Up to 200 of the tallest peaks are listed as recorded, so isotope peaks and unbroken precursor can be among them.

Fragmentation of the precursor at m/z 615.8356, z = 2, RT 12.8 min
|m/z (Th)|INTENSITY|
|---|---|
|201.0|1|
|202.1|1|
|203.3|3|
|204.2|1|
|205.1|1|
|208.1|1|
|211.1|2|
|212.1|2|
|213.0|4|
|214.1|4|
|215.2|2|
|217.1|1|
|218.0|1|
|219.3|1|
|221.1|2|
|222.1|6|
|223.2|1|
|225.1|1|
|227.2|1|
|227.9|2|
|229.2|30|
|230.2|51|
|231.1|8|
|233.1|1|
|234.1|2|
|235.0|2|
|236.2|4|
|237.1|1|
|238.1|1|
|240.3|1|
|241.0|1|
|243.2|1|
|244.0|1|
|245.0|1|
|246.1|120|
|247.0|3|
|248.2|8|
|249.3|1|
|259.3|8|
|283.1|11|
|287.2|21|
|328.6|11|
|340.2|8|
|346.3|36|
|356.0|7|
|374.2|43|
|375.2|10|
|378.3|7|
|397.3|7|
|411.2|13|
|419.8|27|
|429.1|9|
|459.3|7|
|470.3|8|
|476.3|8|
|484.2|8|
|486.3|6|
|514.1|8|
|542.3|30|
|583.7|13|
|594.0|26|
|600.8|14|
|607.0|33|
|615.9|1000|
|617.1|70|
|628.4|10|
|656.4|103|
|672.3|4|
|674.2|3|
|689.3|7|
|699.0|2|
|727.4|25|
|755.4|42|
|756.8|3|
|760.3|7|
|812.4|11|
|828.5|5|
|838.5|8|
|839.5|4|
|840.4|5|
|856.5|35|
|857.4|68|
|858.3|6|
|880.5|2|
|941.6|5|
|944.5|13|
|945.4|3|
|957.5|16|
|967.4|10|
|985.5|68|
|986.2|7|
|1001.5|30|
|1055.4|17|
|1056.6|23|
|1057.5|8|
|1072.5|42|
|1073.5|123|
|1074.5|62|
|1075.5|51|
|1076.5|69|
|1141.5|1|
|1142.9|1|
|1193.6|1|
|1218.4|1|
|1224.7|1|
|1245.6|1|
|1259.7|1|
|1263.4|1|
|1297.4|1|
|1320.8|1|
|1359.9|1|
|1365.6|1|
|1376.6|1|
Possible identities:
* [TMT6plex]-GSPANVTEAR, almost certain
Calculated mass: 1229.6567 Da; Bond coverage: 9 of 9; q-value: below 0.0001; Taxon: Mus musculus
Fragment matches: 229.2 = y2-NH3 | 246.1 = y2 | 287.2 = b1 | 346.3 = a2 | 374.2 = b2 | 375.2 = y3 | 459.3 = y4-NH3 | 476.3 = y4 | 542.3 = b4 | 607.0 = precursor-H2O++ | 628.4 = a5 | 656.4 = b5 | 672.3 = y6-NH3 | 689.3 = y6 | 727.4 = a6 | 755.4 = b6 | 760.3 = y7 | 828.5 = a7 | 838.5 = b7-H2O | 840.4 = y8-NH3 | 856.5 = b7 | 857.4 = y8 | 858.3 = y8 iso1 | 944.5 = y9 | 945.4 = y9 iso1 | 957.5 = a8 | 967.4 = b8-H2O | 985.5 = b8 | 1056.6 = b9 | 1057.5 = b9 iso1

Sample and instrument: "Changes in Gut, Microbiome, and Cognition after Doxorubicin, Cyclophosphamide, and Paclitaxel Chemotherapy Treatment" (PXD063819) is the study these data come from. Organism: Mus musculus. Protease used: trypsin. The mass spectrometer was Orbitrap Eclipse. Fragment tolerance: 0.5 m/z.